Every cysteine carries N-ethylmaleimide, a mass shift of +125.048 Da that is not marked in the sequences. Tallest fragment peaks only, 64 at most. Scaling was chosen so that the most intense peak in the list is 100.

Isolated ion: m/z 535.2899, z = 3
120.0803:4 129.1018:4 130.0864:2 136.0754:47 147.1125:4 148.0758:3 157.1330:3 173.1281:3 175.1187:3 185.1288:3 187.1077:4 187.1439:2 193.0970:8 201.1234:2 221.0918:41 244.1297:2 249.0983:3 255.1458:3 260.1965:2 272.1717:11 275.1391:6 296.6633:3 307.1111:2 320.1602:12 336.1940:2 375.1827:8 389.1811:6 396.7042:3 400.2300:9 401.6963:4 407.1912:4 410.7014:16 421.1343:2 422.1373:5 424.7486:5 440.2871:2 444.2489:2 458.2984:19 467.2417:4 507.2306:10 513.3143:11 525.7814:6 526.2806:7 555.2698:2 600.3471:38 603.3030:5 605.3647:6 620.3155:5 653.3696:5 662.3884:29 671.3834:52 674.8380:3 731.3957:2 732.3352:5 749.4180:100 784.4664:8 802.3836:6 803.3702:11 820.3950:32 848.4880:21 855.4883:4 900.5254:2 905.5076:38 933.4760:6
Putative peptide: QHPSGIEALASLQPR - 99%
Calculated monoisotopic mass: 1602.8478 Da; Bond coverage: 10 of 14; Neutral mass: 1602.848 Da
Annotated peaks: 175.1187 (y1), 249.0983 (b2-NH3), 255.1458 (y2-NH3), 272.1717 (y2), 336.1940 (y6++), 375.1827 (b7++), 400.2300 (y3), 401.6963 (b8-H2O++), 410.7014 (b8++), 467.2417 (b9++), 507.2306 (b5), 513.3143 (y4), 600.3471 (y5), 620.3155 (b6), 653.3696 (y6-H2O), 671.3834 (y6), 732.3352 (b7-NH3), 784.4664 (y7), 802.3836 (b8-H2O), 803.3702 (b8-NH3), 820.3950 (b8), 933.4760 (b9)
Further peaks fit a co-eluting peptide: YGVSGFPTIK, charge 2, m/z 534.79; its peaks: 147.1125 (y1), 221.0918 (b2), 260.1965 (y2), 320.1602 (b3), 407.1912 (b4), 458.2984 (y4), 605.3647 (y5), 662.3884 (y6), 749.4180 (y7), 848.4880 (y8), 905.5076 (y9)

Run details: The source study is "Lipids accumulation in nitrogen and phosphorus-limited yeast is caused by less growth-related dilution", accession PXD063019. Species listed for the study: Yarrowia lipolytica and Rhodotorula toruloides. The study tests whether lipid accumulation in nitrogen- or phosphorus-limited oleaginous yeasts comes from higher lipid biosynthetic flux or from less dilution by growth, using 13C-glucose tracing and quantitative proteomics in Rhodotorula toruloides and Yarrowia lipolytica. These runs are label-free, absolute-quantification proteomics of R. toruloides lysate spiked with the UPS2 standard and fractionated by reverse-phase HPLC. The sample: strain: IFO0880; material: cells; method: label-free data-dependent acquisition, Orbitrap Fusion Lumos. The proteins had been digested by trypsin. For these spectra the fragmentation method was HCD.